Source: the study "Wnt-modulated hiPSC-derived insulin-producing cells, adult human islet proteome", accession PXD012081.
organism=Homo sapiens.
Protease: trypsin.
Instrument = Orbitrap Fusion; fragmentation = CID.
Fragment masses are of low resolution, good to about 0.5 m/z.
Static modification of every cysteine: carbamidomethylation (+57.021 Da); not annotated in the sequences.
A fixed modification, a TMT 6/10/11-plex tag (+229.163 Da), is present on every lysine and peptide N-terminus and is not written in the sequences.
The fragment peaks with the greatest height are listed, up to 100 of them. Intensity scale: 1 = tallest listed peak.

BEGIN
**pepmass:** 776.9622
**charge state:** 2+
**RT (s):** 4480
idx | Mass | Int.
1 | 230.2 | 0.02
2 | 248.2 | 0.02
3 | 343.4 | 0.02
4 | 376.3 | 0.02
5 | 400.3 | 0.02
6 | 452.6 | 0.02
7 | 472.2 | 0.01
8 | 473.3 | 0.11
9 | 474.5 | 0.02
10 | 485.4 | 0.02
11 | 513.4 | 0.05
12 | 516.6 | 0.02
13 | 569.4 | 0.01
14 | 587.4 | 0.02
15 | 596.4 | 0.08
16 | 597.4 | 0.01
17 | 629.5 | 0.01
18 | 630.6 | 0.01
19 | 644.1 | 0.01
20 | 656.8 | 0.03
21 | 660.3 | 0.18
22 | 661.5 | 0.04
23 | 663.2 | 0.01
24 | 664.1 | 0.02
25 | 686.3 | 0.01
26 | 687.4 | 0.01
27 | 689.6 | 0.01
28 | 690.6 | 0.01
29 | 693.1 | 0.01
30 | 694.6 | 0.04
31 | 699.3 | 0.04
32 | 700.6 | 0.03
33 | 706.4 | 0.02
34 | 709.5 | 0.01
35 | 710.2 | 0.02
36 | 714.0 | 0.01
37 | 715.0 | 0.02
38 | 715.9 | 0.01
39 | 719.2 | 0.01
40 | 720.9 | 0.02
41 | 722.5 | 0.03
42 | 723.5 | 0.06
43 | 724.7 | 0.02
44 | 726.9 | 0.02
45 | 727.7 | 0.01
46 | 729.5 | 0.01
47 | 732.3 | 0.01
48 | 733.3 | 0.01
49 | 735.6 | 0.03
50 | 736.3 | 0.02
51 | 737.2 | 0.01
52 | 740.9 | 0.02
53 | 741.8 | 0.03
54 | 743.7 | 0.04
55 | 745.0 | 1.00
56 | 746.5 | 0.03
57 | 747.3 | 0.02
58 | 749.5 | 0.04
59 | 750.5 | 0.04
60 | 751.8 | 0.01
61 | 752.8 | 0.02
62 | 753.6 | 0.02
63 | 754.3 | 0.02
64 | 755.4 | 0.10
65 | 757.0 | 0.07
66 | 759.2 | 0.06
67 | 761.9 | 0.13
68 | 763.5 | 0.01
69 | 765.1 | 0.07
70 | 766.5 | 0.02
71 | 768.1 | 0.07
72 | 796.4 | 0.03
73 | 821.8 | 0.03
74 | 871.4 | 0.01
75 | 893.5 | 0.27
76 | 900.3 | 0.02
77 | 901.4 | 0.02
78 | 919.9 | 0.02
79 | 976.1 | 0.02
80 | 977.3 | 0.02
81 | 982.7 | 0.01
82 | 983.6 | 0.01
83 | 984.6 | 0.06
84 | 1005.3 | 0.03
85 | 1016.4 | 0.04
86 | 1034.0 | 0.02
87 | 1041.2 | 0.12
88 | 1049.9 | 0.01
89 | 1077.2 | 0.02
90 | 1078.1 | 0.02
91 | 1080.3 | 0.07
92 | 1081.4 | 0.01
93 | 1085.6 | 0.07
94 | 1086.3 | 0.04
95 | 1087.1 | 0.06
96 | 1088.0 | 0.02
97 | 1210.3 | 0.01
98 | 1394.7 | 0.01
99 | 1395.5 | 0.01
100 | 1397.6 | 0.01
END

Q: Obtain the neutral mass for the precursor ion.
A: Subtract 1.00728 from the m/z and multiply the result by 2: 1551.910 Da.

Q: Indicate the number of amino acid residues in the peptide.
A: Residue count: 10.

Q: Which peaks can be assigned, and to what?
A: y1 at 376.3; y2 at 473.3; b3 at 513.4; b4 at 660.3; y4 at 699.3; precursor-H2O++ at 768.1; y5 at 796.4; y6 at 893.5

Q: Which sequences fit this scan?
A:
  LGLM[+15.9949]PPPEPK - 0.99

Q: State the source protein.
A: U4/U6 small nuclear ribonucleoprotein Prp3 (PRPF3, O43395), residues 466 to 475.